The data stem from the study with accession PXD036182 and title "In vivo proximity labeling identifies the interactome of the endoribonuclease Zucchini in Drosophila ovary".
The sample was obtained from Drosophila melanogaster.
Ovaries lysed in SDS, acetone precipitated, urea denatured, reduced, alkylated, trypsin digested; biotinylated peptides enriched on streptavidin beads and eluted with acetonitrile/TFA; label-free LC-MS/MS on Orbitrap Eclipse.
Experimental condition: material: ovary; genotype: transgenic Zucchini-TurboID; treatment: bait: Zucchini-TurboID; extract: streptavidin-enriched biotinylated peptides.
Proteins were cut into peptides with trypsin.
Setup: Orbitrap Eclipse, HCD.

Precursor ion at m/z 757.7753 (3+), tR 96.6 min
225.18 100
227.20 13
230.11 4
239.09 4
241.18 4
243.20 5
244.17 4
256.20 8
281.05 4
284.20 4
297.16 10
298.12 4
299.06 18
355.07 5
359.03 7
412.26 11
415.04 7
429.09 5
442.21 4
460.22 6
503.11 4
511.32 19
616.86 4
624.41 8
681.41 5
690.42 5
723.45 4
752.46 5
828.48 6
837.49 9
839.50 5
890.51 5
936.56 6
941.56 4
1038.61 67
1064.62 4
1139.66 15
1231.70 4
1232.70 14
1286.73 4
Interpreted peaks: 256.20 a2, 284.20 b2, 297.16 PAQ internal, 412.26 b3, 511.32 b4, 616.86 y11(2+), 624.41 b5, 690.42 y6, 752.46 b6, 837.49 y7, 839.50 b7, 936.56 y8, 1064.62 y9, 1232.70 y11
First choice: [Carbamidomethyl]-LLQVLQSSLPAQVFAM[Oxidation]LIVK [more likely than not]